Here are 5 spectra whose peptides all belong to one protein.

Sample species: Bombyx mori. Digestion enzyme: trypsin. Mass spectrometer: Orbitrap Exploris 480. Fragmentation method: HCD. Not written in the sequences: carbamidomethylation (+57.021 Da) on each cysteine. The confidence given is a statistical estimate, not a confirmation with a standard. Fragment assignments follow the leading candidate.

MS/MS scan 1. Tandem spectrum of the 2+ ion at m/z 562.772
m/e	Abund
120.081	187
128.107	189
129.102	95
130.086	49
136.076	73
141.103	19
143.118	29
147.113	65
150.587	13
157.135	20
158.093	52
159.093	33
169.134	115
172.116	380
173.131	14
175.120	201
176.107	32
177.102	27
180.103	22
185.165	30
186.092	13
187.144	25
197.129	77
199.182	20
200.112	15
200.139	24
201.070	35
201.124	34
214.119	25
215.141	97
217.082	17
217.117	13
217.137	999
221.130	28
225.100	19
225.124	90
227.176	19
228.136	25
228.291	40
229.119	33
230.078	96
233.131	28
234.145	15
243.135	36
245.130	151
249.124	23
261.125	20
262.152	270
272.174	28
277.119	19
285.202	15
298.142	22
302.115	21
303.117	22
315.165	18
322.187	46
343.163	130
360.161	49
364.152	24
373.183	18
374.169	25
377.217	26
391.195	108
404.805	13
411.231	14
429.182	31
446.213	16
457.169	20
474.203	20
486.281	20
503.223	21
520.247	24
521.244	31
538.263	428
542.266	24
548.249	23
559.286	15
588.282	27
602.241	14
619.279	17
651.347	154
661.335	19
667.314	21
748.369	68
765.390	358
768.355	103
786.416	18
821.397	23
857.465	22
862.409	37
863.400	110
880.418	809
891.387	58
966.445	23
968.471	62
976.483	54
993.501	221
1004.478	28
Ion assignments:
175.120,y1 +R
262.152,y2 +S
391.195,y3 +E
538.263,y4 +F
651.347,y5 +L
765.390,y6 +N
880.418,y7 +D
993.501,y8 +L
245.130,b2 +ML
360.161,b3 +D
474.203,b4 +N
863.400,b7 +LFE
158.093,y1-NH3
373.183,y3-H2O
374.169,y3-NH3
261.125,y4-NH3(2+)
748.369,y6-NH3
862.409,y7-H2O
976.483,y8-NH3
217.137,a2
200.139,internal NL-CO
201.124,internal LD-CO
217.082,internal ES
228.136,internal NL
229.119,internal LD
230.078,internal DN
249.124,internal FE-CO
277.119,internal FE
343.163,internal LDN
364.152,internal FES
120.081,immonium F
Candidates, best first: {"MLDNLFESR": "99%"}

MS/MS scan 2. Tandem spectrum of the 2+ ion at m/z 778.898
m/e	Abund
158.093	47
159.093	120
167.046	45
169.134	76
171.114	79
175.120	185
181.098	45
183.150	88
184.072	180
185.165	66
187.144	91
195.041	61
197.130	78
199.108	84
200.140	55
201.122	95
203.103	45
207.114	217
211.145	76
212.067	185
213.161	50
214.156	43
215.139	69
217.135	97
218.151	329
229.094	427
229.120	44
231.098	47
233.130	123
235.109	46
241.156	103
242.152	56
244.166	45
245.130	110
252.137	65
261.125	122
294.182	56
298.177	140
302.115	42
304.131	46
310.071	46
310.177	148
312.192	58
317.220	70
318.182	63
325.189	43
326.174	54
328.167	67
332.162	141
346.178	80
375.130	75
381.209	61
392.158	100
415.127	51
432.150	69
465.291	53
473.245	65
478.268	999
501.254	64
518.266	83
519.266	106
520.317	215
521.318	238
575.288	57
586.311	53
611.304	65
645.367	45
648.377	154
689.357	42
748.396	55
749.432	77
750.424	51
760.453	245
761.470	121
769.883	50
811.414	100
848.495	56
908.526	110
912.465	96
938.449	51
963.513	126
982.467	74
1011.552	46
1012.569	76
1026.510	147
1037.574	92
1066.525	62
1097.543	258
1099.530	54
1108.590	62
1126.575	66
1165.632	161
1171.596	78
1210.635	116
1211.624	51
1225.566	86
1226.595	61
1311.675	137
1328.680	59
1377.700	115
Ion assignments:
218.151,y2 +AK
381.209,y3 +Y
478.268,y4 +P
648.377,y6 +GI
761.470,y7 +L
908.526,y8 +F
1037.574,y9 +E
1165.632,y11 +GA
1328.680,y12 +Y
229.094,b2 +NN
392.158,b3 +Y
200.140,y2-H2O
201.122,y2-NH3
1311.675,y12-NH3
212.067,b2-NH3
375.130,b3-NH3
432.150,b4-NH3
769.883,prec-H2O(2+)
318.182,internal FLG
332.162,internal PYA
Candidates, best first: {"NNYGAEFLGIPYAK": "90%"}

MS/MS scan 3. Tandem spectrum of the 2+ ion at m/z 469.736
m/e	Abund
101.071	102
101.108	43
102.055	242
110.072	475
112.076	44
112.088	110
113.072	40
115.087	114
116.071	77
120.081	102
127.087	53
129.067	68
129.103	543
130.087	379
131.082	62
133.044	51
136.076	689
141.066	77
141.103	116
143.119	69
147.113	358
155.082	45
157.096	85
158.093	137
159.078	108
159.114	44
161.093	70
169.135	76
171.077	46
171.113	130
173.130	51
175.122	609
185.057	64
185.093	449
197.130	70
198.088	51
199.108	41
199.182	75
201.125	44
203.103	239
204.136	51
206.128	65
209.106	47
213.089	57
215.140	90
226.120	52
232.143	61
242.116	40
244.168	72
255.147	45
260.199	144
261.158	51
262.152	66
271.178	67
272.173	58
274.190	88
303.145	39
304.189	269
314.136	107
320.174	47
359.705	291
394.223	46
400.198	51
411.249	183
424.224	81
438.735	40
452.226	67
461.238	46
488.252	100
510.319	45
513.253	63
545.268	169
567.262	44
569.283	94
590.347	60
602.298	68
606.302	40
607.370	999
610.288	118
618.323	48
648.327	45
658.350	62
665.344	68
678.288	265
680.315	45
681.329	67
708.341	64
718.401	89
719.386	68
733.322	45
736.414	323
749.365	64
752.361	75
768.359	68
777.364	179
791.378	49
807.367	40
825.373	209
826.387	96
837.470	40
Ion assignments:
147.113,y1 +K
204.136,y2 +G
261.158,y3 +G
424.224,y4 +Y
610.288,y6 +GE
681.329,y7 +A
768.359,y8 +S
825.373,y9 +G
171.113,b2 +IG
129.103,y1-H2O
130.087,y1-NH3
807.367,y9-H2O
143.119,a2
101.108,immonium K
102.055,immonium E
136.076,immonium Y
Candidates, best first: {"IGSAGEYGGK": "90%"}

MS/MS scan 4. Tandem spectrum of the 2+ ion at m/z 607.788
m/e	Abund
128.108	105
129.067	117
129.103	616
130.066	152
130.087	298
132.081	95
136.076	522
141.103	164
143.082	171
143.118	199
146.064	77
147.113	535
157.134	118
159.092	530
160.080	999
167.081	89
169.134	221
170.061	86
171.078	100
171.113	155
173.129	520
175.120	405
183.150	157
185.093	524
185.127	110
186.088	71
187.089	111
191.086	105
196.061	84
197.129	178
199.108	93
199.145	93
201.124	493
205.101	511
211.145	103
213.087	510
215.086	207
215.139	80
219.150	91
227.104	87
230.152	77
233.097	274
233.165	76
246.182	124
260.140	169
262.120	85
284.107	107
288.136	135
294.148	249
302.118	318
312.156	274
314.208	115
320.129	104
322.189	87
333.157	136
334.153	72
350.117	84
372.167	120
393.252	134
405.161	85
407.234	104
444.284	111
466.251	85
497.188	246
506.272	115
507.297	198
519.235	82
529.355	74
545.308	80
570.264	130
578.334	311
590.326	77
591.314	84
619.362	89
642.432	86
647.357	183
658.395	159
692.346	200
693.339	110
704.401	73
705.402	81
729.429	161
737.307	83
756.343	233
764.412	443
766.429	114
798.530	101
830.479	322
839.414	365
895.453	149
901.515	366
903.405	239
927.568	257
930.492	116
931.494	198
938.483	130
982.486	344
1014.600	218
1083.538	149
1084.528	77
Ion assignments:
147.113,y1 +K
246.182,y2 +V
393.252,y3 +F
507.297,y4 +N
578.334,y5 +A
764.412,y6 +W
895.453,y7 +M
982.486,y8 +S
1083.538,y9 +T
233.097,b2 +MT
320.129,b3 +S
129.103,y1-H2O
130.087,y1-NH3
215.086,b2-H2O
302.118,b3-H2O
205.101,a2
333.157,internal ANF
372.167,internal WAN
405.161,internal SMW
519.235,internal WANF
159.092,immonium W
Candidates, best first: {"MTSMWANFVK": "99%"}
Probable co-eluting peptide: SLLATALQIER, charge 2, m/z 607.86; its peaks: y1 175.120, b2 201.124, b3 314.208, y4 545.308, y5 658.395, y6 729.429, y7 830.479, y8 901.515, y9 1014.600

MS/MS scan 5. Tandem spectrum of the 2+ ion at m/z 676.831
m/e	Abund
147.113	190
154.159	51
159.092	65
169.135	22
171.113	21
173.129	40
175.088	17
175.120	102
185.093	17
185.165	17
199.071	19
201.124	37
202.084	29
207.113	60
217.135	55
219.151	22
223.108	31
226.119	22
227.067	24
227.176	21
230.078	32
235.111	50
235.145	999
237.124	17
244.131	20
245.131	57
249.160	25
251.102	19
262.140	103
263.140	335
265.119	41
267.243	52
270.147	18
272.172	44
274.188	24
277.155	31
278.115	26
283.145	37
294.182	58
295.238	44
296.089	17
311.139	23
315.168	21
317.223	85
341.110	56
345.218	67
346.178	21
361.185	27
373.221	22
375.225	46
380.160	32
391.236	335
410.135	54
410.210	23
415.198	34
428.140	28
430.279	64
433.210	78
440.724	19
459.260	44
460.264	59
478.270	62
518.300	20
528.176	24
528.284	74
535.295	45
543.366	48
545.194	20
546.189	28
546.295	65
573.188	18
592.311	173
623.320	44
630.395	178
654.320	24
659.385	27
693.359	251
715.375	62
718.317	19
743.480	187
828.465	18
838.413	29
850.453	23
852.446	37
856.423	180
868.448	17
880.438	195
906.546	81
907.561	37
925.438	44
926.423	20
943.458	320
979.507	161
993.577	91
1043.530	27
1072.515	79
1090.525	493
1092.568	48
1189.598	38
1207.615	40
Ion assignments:
147.113,y1 +K
294.182,y2 +F
391.236,y3 +P
478.270,y4 +S
535.295,y5 +G
592.311,y6 +G
693.359,y7 +T
856.423,y8 +Y
943.458,y9 +S
1090.525,y10 +F
1189.598,y11 +V
263.140,b2 +YV
410.210,b3 +F
277.155,y2-NH3
838.413,y8-H2O
925.438,y9-H2O
926.423,y9-NH3
1072.515,y10-H2O
245.131,b2-H2O
235.145,a2
185.093,internal SP
202.084,internal GGS
223.108,internal SY-CO
237.124,internal YT-CO
251.102,internal SY
265.119,internal YT
Candidates, best first: {"YVFSYTGGSPFK": "99%"}

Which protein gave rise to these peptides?
Antennal esterase (100462952, D9ILE0).

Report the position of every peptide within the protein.
NNYGAEFLGIPYAK (33-46), IGSAGEYGGK (118-127), YVFSYTGGSPFK (409-420), MTSMWANFVK (455-464), MLDNLFESR (499-507).

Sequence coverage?
55 out of 526 residues (10%).